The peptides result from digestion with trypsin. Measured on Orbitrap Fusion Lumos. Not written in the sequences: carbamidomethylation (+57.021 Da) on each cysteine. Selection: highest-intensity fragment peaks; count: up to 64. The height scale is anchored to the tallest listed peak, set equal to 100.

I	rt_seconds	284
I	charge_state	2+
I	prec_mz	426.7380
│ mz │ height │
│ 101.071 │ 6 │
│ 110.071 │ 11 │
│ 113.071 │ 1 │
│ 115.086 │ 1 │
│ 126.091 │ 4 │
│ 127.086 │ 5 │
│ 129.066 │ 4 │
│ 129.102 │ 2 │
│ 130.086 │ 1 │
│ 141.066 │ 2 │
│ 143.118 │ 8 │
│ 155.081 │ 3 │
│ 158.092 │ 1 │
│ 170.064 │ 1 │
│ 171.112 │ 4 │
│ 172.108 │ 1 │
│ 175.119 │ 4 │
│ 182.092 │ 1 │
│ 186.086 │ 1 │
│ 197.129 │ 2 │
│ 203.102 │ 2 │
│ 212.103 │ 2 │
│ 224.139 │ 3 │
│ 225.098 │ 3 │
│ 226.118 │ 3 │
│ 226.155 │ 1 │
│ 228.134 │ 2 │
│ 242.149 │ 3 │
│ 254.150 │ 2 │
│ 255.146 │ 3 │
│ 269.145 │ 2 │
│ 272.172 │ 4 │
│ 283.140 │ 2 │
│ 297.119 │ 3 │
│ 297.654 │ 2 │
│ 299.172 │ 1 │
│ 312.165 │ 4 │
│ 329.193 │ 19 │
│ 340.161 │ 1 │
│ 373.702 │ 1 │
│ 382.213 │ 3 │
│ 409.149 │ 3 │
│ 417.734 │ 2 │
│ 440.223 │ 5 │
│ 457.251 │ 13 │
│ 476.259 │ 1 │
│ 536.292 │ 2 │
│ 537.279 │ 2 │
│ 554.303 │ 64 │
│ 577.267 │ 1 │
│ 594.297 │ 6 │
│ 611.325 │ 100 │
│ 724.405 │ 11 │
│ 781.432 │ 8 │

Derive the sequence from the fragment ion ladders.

The precursor ion (m/z 426.7380, charge 2+) has a neutral mass of 851.461 Da.

y ladder, starting at 19.018 for water plus a proton, read from the C-terminus:
y1 175.119: +156.101 = R
y2 272.172: +97.053 = P
y3 329.193: +57.021 = G
y4 457.251: +128.058 = Q
y5 554.303: +97.052 = P
y6 611.325: +57.022 = G
y7 724.405: +113.080 = L/I
y8 781.432: +57.027 = G
Last y ion to MH+: 71.04 = A

b series, read from the N-terminus, starting from a proton (1.007):
b 129.066: +128.059 = tentatively Q, or A + G, order unknown
b 242.149: +113.083 = L/I
b 299.172: +57.023 = G

With a calculated mass of 851.461 Da, AGLGPQGPR is the matched peptide. The mass differences alone cannot distinguish L from I.

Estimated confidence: 99%
Peak assignments: a2 = 101.071, GP-CO internal = 127.086, b2 = 129.066, GL-CO internal = 143.118, GP internal = 155.081, y1-NH3 = 158.092, GL internal = 171.112, y1 = 175.119, QG internal = 186.086, b3-H2O = 224.139, PQ internal = 226.118, GLG internal = 228.134, b3 = 242.149, y2-NH3 = 255.146, y5-NH3++ = 269.145, y2 = 272.172, GPQ internal = 283.140, y6-NH3++ = 297.654, b4 = 299.172, y3-NH3 = 312.165, y3 = 329.193, GPQG internal = 340.161, p-H2O++ = 417.734, y4-NH3 = 440.223, y4 = 457.251, y5-NH3 = 537.279, y5 = 554.303, y6-NH3 = 594.297, y6 = 611.325, y7 = 724.405, y8 = 781.432